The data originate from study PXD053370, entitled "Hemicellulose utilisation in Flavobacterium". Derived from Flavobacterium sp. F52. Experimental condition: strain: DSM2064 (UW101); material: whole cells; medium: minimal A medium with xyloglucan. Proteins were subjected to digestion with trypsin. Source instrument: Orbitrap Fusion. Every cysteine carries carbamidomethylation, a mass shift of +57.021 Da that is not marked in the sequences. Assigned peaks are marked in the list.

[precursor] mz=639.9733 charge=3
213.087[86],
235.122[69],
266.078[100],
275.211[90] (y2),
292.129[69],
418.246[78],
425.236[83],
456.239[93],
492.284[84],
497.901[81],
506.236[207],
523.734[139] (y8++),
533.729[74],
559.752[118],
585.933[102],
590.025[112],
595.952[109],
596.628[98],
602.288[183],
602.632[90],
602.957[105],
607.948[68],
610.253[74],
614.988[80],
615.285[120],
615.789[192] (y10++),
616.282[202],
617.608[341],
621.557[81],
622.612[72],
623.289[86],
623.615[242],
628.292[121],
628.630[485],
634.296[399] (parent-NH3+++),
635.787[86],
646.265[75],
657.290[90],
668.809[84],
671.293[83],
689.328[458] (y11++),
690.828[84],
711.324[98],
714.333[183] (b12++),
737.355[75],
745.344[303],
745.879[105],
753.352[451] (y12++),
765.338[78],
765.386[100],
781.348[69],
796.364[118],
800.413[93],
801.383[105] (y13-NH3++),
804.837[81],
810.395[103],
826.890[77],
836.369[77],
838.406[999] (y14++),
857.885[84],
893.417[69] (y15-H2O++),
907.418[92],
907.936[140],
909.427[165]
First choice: NQGLQFIAHCEETDKK
Confidence: 0.90
Lower-ranked matches: none
Mods: only the fixed ones; Calculated monoisotopic mass: 1916.9051 Da; Share of listed intensity explained: 33%; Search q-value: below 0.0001